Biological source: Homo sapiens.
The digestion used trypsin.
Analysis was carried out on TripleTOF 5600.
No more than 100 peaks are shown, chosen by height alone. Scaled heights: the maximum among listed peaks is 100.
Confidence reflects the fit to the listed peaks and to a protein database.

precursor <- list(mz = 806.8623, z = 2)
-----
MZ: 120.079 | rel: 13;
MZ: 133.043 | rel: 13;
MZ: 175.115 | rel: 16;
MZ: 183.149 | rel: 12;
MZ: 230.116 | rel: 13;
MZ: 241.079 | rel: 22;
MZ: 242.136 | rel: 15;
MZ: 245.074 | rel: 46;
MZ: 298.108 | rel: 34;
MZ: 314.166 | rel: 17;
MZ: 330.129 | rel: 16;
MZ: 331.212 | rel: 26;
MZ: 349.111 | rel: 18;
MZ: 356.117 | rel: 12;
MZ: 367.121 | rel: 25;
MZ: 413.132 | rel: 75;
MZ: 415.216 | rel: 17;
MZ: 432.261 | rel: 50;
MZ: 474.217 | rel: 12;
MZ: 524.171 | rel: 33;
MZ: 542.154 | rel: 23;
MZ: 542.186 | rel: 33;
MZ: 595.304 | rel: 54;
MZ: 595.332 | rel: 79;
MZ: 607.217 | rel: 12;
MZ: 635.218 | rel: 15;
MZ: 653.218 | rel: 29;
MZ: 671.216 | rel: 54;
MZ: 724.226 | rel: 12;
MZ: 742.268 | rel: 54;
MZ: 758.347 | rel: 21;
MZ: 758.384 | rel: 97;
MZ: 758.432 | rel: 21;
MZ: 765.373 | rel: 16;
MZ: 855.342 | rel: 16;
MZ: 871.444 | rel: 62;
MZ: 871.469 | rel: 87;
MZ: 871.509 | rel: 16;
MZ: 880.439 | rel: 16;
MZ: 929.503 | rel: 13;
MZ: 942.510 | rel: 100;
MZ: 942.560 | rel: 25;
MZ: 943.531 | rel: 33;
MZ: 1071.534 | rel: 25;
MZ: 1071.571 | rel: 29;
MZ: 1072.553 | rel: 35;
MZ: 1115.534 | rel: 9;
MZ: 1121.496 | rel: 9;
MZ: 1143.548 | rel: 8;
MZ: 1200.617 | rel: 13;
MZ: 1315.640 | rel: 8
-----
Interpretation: (-17.03)-QDADEEALYYTGVR
Posterior probability: 99%
Mods: cyclisation to pyroglutamate on the N-terminus
Theoretical neutral mass: 1611.7053 Da
Precursor error: +3.0 ppm
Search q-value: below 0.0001
Source protein: Matrix-remodeling-associated protein 5 (MXRA5, Q9NR99)
Location: 409-422
Labelled peaks: y(3) 331.212; y(4) 432.261; y(5) 595.332; y(6) 758.384; y(7) 871.469; y(8) 942.510; y(9) 1071.534; y(10) 1200.617; y(11) 1315.640; b(3) 298.108; b(4) 413.132; b(5) 542.186; b(6) 671.216; b(7) 742.268; b(8) 855.342; b(5)-18 524.171; b(6)-18 653.218; internal EEA 330.129